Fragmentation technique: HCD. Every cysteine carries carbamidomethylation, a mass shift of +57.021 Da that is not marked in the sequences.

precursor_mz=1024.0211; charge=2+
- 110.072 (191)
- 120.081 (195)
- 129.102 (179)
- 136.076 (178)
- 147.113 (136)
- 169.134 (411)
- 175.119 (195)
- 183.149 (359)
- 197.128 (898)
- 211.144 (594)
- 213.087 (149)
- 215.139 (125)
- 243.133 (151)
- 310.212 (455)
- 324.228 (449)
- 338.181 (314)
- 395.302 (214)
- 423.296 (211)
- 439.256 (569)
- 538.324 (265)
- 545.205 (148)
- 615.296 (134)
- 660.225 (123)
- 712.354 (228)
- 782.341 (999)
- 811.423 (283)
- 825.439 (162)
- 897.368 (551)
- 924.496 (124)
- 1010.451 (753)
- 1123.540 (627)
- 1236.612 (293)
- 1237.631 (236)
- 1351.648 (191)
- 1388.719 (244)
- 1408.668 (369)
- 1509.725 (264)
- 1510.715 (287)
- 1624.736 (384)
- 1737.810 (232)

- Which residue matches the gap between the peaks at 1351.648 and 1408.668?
  For a gap of 57.020, the match is glycine (G), with residue mass 57.021.

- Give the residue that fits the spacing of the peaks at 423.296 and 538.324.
  The interval measures 115.028 and matches aspartate (D), residue mass 115.027.

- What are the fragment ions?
  175.119: y1
338.181: y2
782.341: y7
897.368: y8
1010.451: y9
1123.540: y10
1236.612: y11
1351.648: y12
1408.668: y13
1509.725: y14
1624.736: y15
1737.810: y16
197.128: b2
310.212: b3
423.296: b4
538.324: b5
811.423: b8
924.496: b9
169.134: a2
395.302: a4
183.149: internal-PL-CO
211.144: internal-PL
324.228: internal-PLL
439.256: internal-PLLD
136.076: immonium Y

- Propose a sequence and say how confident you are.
  VPLLDTGDIIIDGGNSEYR (very strong)

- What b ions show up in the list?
  b2, b3, b4, b5, b8 and b9.

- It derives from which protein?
  6-phosphogluconate dehydrogenase, decarboxylating (PGD, P52209), residues 89 to 107.

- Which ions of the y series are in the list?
  y1, y2, y7, y8, y9, y10, y11, y12, y13, y14, y15 and y16.